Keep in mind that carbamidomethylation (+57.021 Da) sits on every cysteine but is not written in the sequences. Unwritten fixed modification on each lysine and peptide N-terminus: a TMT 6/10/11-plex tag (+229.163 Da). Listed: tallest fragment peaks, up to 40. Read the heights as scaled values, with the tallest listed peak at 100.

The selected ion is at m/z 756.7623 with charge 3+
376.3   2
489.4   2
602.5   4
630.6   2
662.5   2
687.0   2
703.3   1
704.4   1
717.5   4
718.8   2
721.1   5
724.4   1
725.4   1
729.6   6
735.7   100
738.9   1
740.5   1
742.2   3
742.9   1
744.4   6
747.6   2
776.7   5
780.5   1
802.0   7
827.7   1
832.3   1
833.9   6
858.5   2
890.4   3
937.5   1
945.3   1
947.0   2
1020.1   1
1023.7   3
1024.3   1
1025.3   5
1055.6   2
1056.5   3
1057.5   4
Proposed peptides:
- TGSM(ox)SKQELDDILK [75%]
- SGSM(ox)TKQELDDILK [20%]
More than one sequence is compatible with the scan.
Annotated peaks (best match): 376.3 = y1, 602.5 = y3, 662.5 = b8^2+, 717.5 = y4, 776.7 = b10^2+, 833.9 = b11^2+, 947.0 = b13^2+

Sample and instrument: The biological material was derived from Homo sapiens. The sample: run type: fraction series; material: hiPSC-derived pancreatic endocrine cells and adult pancreatic islets (mixed in TMT pool); extract: basic pH reversed-phase peptide fraction. Digestion protease: trypsin. Recorded with CID fragmentation (instrument: Orbitrap Fusion). Expect fragment mass errors of up to 0.5 m/z.